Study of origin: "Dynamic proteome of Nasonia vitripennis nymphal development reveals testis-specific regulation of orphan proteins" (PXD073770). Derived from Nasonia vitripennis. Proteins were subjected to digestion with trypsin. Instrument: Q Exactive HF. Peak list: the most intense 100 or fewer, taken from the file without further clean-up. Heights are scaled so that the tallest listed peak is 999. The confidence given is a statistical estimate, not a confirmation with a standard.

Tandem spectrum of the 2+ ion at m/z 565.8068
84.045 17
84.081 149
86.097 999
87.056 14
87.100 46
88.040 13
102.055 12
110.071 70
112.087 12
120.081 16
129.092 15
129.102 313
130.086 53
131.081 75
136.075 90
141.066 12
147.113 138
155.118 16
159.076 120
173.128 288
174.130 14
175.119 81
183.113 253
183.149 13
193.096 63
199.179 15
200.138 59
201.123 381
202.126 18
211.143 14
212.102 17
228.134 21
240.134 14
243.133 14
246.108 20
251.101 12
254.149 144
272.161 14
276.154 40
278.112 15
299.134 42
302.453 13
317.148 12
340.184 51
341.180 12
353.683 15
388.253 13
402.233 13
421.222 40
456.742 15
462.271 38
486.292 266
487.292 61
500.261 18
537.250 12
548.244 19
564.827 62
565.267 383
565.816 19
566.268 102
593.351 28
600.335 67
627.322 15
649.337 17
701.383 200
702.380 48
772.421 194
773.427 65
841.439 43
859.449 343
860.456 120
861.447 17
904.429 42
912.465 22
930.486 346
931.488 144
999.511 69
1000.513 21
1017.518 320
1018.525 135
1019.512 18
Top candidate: ISASATNPLEK
Match probability: 0.99
Molecular formula: C48H83N13O18 | Mass error: +1.0 ppm | Intensity explained: 80% | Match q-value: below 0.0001 | Protein's organism: Nasonia vitripennis | Precursor neutral mass: 1129.599 Da
Assigned peaks:
- y1, 147.113
- y2, 276.154
- y4, 486.292
- y5, 600.335
- y6, 701.383
- y7, 772.421
- y8, 859.449
- y9, 930.486
- y10, 1017.518
- b2, 201.123
- b3, 272.161
- y1-H2O, 129.102
- y1-NH3, 130.086
- y8-H2O, 841.439
- y8-H2O^2, 421.222
- y9-H2O^2, 456.742
- y10-H2O, 999.511
- y10-H2O^2, 500.261
- b2-H2O, 183.113
- b3-H2O, 254.149
- b4-H2O, 341.180
- a2, 173.128
- internal SA-CO, 131.081
- internal SA-H2O, 141.066
- internal SA, 159.076
- internal PL-CO, 183.149
- internal PL, 211.143
- internal NP, 212.102
- internal LE, 243.133
- internal SAS, 246.108
- internal SASA, 317.148
- internal PLE, 340.184
- imm(E-H2O), 84.045
- imm(K-NH3), 84.081
- imm(L/I), 86.097
- imm(N), 87.056
- imm(E), 102.055
- imm(L/I)+i, 87.100
- a2+i, 174.130
- b2+i, 202.126
- y4+i, 487.292
- y7+i, 773.427
- y8+i, 860.456
- y9+i, 931.488
- y10-H2O+i, 1000.513
- y10+i, 1018.525